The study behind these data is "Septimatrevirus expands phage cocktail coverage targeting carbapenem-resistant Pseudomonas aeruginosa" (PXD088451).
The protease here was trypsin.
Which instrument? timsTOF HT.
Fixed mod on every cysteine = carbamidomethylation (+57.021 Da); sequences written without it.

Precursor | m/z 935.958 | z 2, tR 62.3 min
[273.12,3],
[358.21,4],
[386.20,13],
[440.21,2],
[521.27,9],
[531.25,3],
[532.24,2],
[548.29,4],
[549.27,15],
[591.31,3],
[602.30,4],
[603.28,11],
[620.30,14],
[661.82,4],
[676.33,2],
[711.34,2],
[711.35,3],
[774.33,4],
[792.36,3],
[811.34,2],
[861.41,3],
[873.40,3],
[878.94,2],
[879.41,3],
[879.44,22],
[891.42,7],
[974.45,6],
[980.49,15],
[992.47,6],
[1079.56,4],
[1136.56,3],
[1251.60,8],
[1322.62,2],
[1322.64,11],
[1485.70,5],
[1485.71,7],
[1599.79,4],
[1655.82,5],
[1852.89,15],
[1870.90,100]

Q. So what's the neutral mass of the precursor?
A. It is 1869.901 Da, since (m/z − 1.00728) × 2 gives that value.

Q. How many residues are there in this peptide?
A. 18 residues long.

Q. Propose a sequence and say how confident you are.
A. NTGLYAN(+0.98)GVTPAYGNVMK
Conf.: near certain, 98%

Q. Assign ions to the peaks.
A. 1870.90 -> parent, 879.44 -> y8, 549.27 -> b5, 980.49 -> y9, 620.30 -> b6, 386.20 -> b4, 603.28 -> b6-17, 1322.64 -> y13, 521.27 -> a5, 1251.60 -> y12, 891.42 -> b9, 974.45 -> b10-18, 992.47 -> b10, 1655.82 -> y16, 1485.70 -> y14, 548.29 -> y5, 602.30 -> b6-18, 1079.56 -> y10, 358.21 -> a4, 774.33 -> b8-18, 661.82 -> y13^2, 792.36 -> b8, 273.12 -> b3, 1136.56 -> y11, 531.25 -> b5-18, 711.35 -> y6, 873.40 -> b9-18, 532.24 -> b5-17, 878.94 -> y17^2

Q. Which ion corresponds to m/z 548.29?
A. m/z 548.29 = y5; the last 5 residues (GNVMK), charge 1+.

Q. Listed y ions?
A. y5, y6, y8, y9, y10, y11, y12, y13, y14, y16 and y17.

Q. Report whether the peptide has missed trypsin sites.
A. The peptide contains none.